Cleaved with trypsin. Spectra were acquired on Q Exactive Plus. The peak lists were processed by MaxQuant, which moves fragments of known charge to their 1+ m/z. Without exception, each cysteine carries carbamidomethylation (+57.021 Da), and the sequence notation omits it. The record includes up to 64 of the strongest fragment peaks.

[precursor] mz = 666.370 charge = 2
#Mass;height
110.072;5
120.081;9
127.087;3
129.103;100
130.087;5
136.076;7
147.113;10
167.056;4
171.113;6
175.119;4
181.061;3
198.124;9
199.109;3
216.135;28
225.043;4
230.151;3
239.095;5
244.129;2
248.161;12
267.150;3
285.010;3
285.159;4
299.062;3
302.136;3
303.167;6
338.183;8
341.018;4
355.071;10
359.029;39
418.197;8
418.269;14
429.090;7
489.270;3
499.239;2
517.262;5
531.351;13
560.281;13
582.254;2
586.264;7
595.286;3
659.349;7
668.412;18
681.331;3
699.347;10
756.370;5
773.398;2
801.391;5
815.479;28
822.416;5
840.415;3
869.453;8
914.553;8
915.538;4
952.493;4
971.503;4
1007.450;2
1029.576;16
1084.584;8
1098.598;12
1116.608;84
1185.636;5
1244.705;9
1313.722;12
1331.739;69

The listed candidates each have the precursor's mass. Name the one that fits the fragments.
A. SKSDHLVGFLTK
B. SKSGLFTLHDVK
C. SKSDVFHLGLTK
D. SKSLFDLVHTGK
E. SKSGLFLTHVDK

SKSDVFHLGLTK (C). Match counts for b and y ions: 12 for A, 7 for B, 18 for C, 7 for D and 7 for E.

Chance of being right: 0.99
Explained peaks: 110.072 imm(H), 120.081 imm(F), 129.103 y1-H2O, 130.087 y1-NH3, 147.113 y1, 171.113 LG internal, 198.124 b2-H2O, 199.109 b2-NH3, 216.135 b2, 230.151 y2-H2O, 248.161 y2, 285.159 b3-H2O, 302.136 SDV internal, 303.167 b3, 418.197 b4, 418.269 y4, 489.270 a5, 517.262 b5, 531.351 y5, 668.412 y6, 773.398 a7, 801.391 b7, 815.479 y7, 914.553 y8, 971.503 b9, 1029.576 y9, 1084.584 b10, 1098.598 y10-H2O, 1116.608 y10, 1185.636 b11, 1244.705 y11, 1331.739 prec